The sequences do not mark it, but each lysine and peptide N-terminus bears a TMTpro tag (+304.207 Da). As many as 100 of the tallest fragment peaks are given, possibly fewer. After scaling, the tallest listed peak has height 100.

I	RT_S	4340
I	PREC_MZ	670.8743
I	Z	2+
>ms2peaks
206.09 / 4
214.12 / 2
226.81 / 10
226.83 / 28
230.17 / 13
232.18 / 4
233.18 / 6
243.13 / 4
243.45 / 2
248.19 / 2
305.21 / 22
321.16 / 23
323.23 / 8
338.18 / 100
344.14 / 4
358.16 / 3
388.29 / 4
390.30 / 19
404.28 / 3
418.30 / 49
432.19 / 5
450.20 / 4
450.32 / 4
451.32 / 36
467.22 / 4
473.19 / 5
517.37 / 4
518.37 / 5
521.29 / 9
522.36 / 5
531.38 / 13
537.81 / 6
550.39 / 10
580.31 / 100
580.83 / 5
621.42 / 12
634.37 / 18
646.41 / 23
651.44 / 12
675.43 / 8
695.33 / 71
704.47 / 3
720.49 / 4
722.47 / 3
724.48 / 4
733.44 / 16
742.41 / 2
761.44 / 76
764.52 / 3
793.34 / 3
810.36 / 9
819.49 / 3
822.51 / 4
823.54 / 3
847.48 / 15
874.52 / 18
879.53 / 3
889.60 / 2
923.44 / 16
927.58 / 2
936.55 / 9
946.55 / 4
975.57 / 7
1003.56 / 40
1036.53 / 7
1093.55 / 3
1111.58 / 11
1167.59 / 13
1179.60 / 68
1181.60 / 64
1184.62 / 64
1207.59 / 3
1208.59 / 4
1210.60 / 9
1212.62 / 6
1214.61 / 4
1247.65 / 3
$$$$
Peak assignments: int. LE at 243.13; cleaved tag at 305.21; y2-NH3 at 321.16; y2 at 338.18; int. IDD at 344.14; int. DLE at 358.16; a1 at 390.30; b1 at 418.30; y3-NH3 at 450.20; y3 at 467.22; int. DDLE at 473.19; b2 at 531.38; y4 at 580.31; b3 at 646.41; y5 at 695.33; a4 at 733.44; b4 at 761.44; y6-NH3 at 793.34; y6 at 810.36; b5 at 874.52; y7 at 923.44; a6 at 975.57; b6 at 1003.56
Assignment: LIDDLEYR, secure
Modified residues: only the fixed ones | Formula: C54[13C]7H98N12[15N]2O19 | Mass error: +2.4 ppm | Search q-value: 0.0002 | From protein: Lipid-A-disaccharide synthase (lpxB, Q6MMX5) | Organism: Bdellovibrio bacteriovorus | Measured neutral mass: 1339.734 Da | Order not fixed by the main ion series: Y7-R8

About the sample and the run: The sample is from Bdellovibrio bacteriovorus HD100. Sample details: strain: HD100 and K-12 MG1655; material: cell pellet; genotype: wild type; medium: Ca/HEPES buffer. Peptides were generated by digestion with trypsin. The spectra were recorded on Orbitrap Fusion Lumos.